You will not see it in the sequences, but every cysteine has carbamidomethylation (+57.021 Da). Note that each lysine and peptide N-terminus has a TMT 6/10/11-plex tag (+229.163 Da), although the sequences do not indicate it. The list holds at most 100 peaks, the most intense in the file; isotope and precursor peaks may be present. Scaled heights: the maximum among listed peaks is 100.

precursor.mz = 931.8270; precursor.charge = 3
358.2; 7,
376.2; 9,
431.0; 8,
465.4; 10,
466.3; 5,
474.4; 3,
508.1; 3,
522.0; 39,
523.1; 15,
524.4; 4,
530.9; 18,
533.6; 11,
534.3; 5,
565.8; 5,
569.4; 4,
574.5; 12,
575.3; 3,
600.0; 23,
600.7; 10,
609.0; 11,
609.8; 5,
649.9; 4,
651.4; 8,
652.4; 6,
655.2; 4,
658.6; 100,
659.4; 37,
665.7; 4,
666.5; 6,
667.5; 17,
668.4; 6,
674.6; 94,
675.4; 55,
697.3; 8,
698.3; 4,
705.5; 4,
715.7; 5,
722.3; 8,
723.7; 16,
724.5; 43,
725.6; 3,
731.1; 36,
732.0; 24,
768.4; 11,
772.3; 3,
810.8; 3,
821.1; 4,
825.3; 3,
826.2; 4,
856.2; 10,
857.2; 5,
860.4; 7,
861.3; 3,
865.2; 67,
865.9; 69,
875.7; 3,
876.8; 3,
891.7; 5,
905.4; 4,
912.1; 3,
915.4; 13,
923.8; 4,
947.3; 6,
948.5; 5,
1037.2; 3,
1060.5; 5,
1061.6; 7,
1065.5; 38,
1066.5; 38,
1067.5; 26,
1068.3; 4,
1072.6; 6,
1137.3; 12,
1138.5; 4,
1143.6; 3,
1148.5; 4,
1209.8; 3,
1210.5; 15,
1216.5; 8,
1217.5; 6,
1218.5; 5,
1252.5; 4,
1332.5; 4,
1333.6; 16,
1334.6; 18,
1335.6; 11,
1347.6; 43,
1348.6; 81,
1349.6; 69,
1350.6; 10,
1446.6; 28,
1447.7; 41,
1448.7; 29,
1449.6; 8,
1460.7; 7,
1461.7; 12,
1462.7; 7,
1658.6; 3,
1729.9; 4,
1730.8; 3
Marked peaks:
376.2	y(1)
651.4	y(3)
722.3	y(4)
1065.5	y(7)
533.6	y(7)++
1347.6	y(10)
674.6	y(10)++
1460.7	y(11)
731.1	y(11)++
923.8	y(15)++
697.3	b(5)
860.4	b(6)
947.3	b(7)
1060.5	b(8)
530.9	b(8)++
574.5	b(9)++
1333.6	b(11)
667.5	b(11)++
1446.6	b(12)
723.7	b(12)++
865.2	b(15)++
508.1	b(3)-H2O
1216.5	b(10)-H2O
658.6	b(11)-H2O++
915.4	y(15)-NH3++ or y(15)-H2O++
698.3	b(5) 13C
861.3	b(6) 13C
948.5	b(7) 13C
Candidate: QPAGNYSLSSVLPNAPDMAQFK
Match confidence: 99%
Modifications: only the fixed ones
Elemental formula: C119[13C]8H199N29[15N]2O37S
Mass error: +0.7 ppm
Backbone bonds with an ion: 11 of 21
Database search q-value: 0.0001
Source protein: ADP-ribosylation factor GTPase-activating protein 3 (ARFGAP3, Q9NP61)
Protein positions: 468-489
Protein's organism: Homo sapiens
Precursor neutral mass: 2792.459 Da

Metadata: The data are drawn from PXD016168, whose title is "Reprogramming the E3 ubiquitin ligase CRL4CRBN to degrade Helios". The sample was obtained from Homo sapiens. Recorded for this sample: run type: fraction series; strain: Jurkat; material: cells; health: T-cell acute lymphoblastic leukemia cell line; time: 4 hours; tmt channels: vehicle (DMSO) x3, ALV1 1 µM, ALV2 1 µM; fraction: 6. Proteins were proteolysed with trypsin. Instrument: Orbitrap Fusion Lumos (fragmentation by CID). Fragment tolerance: 0.5 m/z.